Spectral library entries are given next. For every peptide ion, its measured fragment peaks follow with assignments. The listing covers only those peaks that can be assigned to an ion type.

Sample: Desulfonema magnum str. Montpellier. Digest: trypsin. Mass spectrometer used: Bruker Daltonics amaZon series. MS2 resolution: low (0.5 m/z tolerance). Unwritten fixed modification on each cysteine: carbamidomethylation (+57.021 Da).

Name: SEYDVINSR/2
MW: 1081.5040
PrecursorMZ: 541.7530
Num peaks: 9
216.94 34 b2
376.24 64 y3
433.79 26 y7^2
489.26 97 y4
495.07 17 b4
594.25 78 b5
703.33 39 y6
707.32 37 b6
866.52 100 y7
Certainty: very high, 99%